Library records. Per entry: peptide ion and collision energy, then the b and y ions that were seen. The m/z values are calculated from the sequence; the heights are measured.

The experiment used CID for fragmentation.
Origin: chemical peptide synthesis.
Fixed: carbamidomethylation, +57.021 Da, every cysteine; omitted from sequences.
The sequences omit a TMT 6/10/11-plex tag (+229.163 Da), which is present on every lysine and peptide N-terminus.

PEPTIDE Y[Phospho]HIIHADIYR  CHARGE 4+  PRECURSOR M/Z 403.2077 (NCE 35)
* 836.427/12 <b4+>
* 774.389/2 <y6+>
* 723.343/3 <b3+>
* 637.330/12 <y5+>
* 610.259/7 <b2+>
* 580.279/19 <b7++>
* 566.293/26 <y4+>
* 522.765/5 <b6++>
* 500.782/11 <y8++>
* 487.247/51 <b5++>
* 473.200/33 <b1+>
* 451.266/39 <y3+>
* 444.240/7 <y7++>
* 424.883/1 <b8+++>
* 418.717/2 <b4++>
* 387.698/100 <y6++>
* 379.877/2 <y9+++>
* 362.175/5 <b3++>
* 348.846/5 <b6+++>
* 338.182/30 <y2+>
* 325.167/22 <b5+++>
* 319.169/5 <y5++>
* 305.633/16 <b2++>
* 226.137/2 <y3++>
* 175.119/4 <y1+>

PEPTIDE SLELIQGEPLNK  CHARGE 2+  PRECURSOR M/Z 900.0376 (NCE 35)
* 1482.873/4 <y11+>
* 1423.799/4 <b11+>
* 1369.789/7 <y10+>
* 1309.756/5 <b10+>
* 1240.746/19 <y9+>
* 1196.672/2 <b9+>
* 1127.662/27 <y8+>
* 1099.620/68 <b8+>
* 1014.578/29 <y7+>
* 970.577/14 <b7+>
* 913.556/30 <b6+>
* 829.498/9 <y5+>
* 785.497/55 <b5+>
* 741.940/1 <y11++>
* 700.456/100 <y4+>
* 672.413/56 <b4+>
* 603.403/2 <y3+>
* 559.329/45 <b3+>
* 490.319/13 <y2+>
* 430.286/7 <b2+>
* 376.276/10 <y1+>
* 317.202/5 <b1+>

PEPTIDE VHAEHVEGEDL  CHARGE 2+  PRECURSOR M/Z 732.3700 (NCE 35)
* 1135.501/3 <y10+>
* 1031.547/5 <b7+>
* 998.443/3 <y9+>
* 927.405/1 <y8+>
* 902.505/27 <b6+>
* 803.436/19 <b5+>
* 798.363/8 <y7+>
* 666.377/100 <b4+>
* 661.304/4 <y6+>
* 609.309/59 <b9++>
* 562.235/7 <y5+>
* 544.788/14 <b8++>
* 537.335/5 <b3+>
* 516.277/46 <b7++>
* 466.298/5 <b2+>
* 451.756/15 <b6++>
* 402.222/16 <b5++>
* 329.239/3 <b1+>

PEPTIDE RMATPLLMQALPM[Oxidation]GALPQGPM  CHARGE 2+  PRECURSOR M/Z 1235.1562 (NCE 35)
* 1941.068/35 <b16+>
* 1827.984/5 <b15+>
* 1780.916/2 <y17+>
* 1756.947/1 <b14+>
* 1699.926/3 <b13+>
* 1552.891/1 <b12+>
* 1457.695/6 <y14+>
* 1455.838/100 <b11+>
* 1342.754/17 <b10+>
* 1326.654/2 <y13+>
* 1271.717/10 <b9+>
* 1198.596/2 <y12+>
* 1160.631/3 <b20++>
* 1143.658/16 <b8+>
* 1127.559/5 <y11+>
* 1112.104/9 <b19++>
* 1083.594/20 <b18++>
* 1019.564/1 <b17++>
* 1014.475/37 <y10+>
* 1012.617/13 <b7+>
* 971.038/22 <b16++>
* 917.422/2 <y9+>
* 914.496/13 <b15++>
* 899.533/6 <b6+>
* 878.977/3 <b14++>
* 850.467/1 <b13++>
* 770.387/2 <y8+>
* 728.422/3 <b11++>
* 689.397/8 <b4+>
* 671.880/6 <b10++>
* 642.328/7 <y6+>
* 588.349/3 <b3+>
* 529.244/43 <y5+>
* 386.271/1 <b1+>

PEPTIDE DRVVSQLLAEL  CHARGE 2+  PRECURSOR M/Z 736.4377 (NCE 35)
* 1211.731/5 <b9+>
* 1140.694/7 <b8+>
* 1127.678/3 <y10+>
* 1027.610/7 <b7+>
* 914.526/5 <b6+>
* 699.435/5 <b4+>
* 686.408/3 <y6+>
* 670.890/100 <b10++>
* 606.369/33 <b9++>
* 600.367/4 <b3+>
* 570.851/46 <b8++>
* 558.350/3 <y5+>
* 514.309/22 <b7++>
* 501.298/3 <b2+>
* 457.766/8 <b6++>
* 345.197/4 <b1+>
* 332.182/1 <y3+>

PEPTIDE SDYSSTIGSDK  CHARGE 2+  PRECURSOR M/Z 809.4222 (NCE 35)
* 1301.642/10 <y10+>
* 1242.569/100 <b10+>
* 1186.615/73 <y9+>
* 1127.542/8 <b9+>
* 1040.510/13 <b8+>
* 1023.552/32 <y8+>
* 983.488/32 <b7+>
* 936.520/25 <y7+>
* 870.404/26 <b6+>
* 849.488/15 <y6+>
* 769.357/17 <b5+>
* 748.440/24 <y5+>
* 682.325/19 <b4+>
* 635.356/66 <y4+>
* 595.292/20 <b3+>
* 578.335/11 <y3+>
* 491.303/8 <y2+>
* 432.229/81 <b2+>
* 376.276/98 <y1+>
* 317.202/9 <b1+>

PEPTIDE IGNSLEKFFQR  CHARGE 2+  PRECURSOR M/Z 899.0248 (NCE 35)
* 1622.931/62 <b10+>
* 1494.872/11 <b9+>
* 1454.795/87 <y10+>
* 1397.774/14 <y9+>
* 1347.804/13 <b8+>
* 1283.731/24 <y8+>
* 1200.735/20 <b7+>
* 1196.699/20 <y7+>
* 1083.615/22 <y6+>
* 954.572/100 <y5+>
* 843.477/87 <b6+>
* 811.969/52 <b10++>
* 747.940/19 <b9++>
* 727.901/23 <y10++>
* 714.435/17 <b5+>
* 699.391/3 <y9++>
* 674.405/9 <b8++>
* 642.369/6 <y8++>
* 601.351/18 <b4+>
* 600.871/7 <b7++>
* 598.853/8 <y7++>
* 597.314/21 <y4+>
* 542.311/2 <y6++>
* 514.319/21 <b3+>
* 477.790/9 <y5++>
* 450.246/9 <y3+>
* 400.276/8 <b2+>
* 343.254/22 <b1+>
* 303.178/3 <y2+>

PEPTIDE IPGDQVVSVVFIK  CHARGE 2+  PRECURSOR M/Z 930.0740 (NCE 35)
* 1516.894/100 <y12+>
* 1483.872/10 <b12+>
* 1419.841/1 <y11+>
* 1370.788/6 <b11+>
* 1362.819/2 <y10+>
* 1247.792/33 <y9+>
* 1223.720/11 <b10+>
* 1124.651/6 <b9+>
* 1119.734/6 <y8+>
* 1025.583/4 <b8+>
* 1020.665/16 <y7+>
* 938.551/3 <b7+>
* 839.482/9 <b6+>
* 834.565/7 <y5+>
* 758.950/37 <y12++>
* 740.414/6 <b5+>
* 735.497/23 <y4+>
* 636.428/25 <y3+>
* 612.355/37 <b4+>
* 497.328/5 <b3+>
* 489.360/9 <y2+>
* 376.276/14 <y1+>
* 343.254/34 <b1+>

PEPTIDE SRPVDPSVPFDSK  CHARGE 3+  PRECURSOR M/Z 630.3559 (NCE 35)
* 1105.609/34 <y8+>
* 1067.605/8 <b8+>
* 968.536/2 <b7+>
* 822.456/18 <y5+>
* 784.451/5 <b5+>
* 757.396/1 <b12++>
* 725.403/5 <y4+>
* 713.880/13 <b11++>
* 656.367/1 <b10++>
* 582.832/2 <b9++>
* 578.335/9 <y3+>
* 553.308/1 <y8++>
* 534.306/14 <b8++>
* 484.772/3 <b7++>
* 473.303/1 <b2+>
* 463.308/16 <y2+>
* 411.732/13 <y5++>
* 392.729/100 <b5++>
* 376.276/2 <y1+>
* 335.216/1 <b4++>

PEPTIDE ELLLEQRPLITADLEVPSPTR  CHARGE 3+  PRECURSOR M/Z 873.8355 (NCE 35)
* 1964.127/1 <b15+>
* 1508.832/25 <y14+>
* 1411.779/1 <y13+>
* 1298.695/4 <y12+>
* 1223.194/13 <b20++>
* 1208.720/1 <b8+>
* 1185.611/9 <y11+>
* 1131.147/8 <y20++>
* 1111.667/1 <b7+>
* 1084.563/5 <y10+>
* 1080.628/4 <b17++>
* 1074.605/23 <y19++>
* 1032.101/51 <b16++>
* 1018.063/17 <y18++>
* 1013.526/10 <y9+>
* 982.567/83 <b15++>
* 961.521/10 <y17++>
* 955.566/7 <b6+>
* 918.046/16 <b14++>
* 898.499/66 <y8+>
* 896.999/100 <y16++>
* 861.504/71 <b13++>
* 832.970/14 <y15++>
* 827.508/68 <b5+>
* 803.990/18 <b12++>
* 785.415/4 <y7+>
* 768.472/16 <b11++>
* 754.920/5 <y14++>
* 717.948/9 <b10++>
* 706.393/3 <y13++>
* 698.465/15 <b4+>
* 661.406/23 <b9++>
* 656.373/58 <y6+>
* 649.851/5 <y12++>
* 604.864/2 <b8++>
* 585.381/16 <b3+>
* 557.304/20 <y5+>
* 556.337/28 <b7++>
* 542.785/10 <y10++>
* 472.297/16 <b2+>
* 460.251/3 <y4+>
* 359.213/9 <b1+>

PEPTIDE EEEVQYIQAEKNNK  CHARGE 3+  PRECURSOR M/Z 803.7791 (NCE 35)
* 1448.711/17 <b10+>
* 1402.842/7 <y8+>
* 1319.668/10 <b9+>
* 1289.758/21 <y7+>
* 1248.631/24 <b8+>
* 1161.699/34 <y6+>
* 1120.572/62 <b7+>
* 1090.662/100 <y5+>
* 1026.062/66 <y13++>
* 1017.531/66 <b13++>
* 1007.488/69 <b6+>
* 961.620/97 <y4+>
* 960.509/41 <b12++>
* 903.488/59 <b11++>
* 897.020/52 <y11++>
* 847.486/41 <y10++>
* 844.425/79 <b5+>
* 783.456/69 <y9++>
* 716.366/45 <b4+>
* 701.925/41 <y8++>
* 645.383/28 <y7++>
* 617.298/76 <b3+>
* 604.362/41 <y3+>
* 581.353/38 <y6++>
* 545.835/24 <y5++>
* 490.319/21 <y2+>
* 488.255/31 <b2+>
* 481.313/59 <y4++>
* 376.276/31 <y1+>
* 359.213/28 <b1+>

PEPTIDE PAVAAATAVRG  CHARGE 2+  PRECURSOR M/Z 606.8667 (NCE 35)
* 981.593/9 <b9+>
* 886.510/17 <y10+>
* 882.525/10 <b8+>
* 815.473/33 <y9+>
* 811.488/17 <b7+>
* 716.405/67 <y8+>
* 710.440/23 <b6+>
* 645.368/23 <y7+>
* 639.403/24 <b5+>
* 574.331/16 <y6+>
* 569.351/100 <b10++>
* 568.366/58 <b4+>
* 503.294/10 <y5+>
* 497.328/48 <b3+>
* 443.759/2 <y10++>
* 402.246/4 <y4+>
* 398.260/42 <b2+>
* 331.209/7 <y3+>
* 327.223/2 <b1+>
* 232.140/1 <y2+>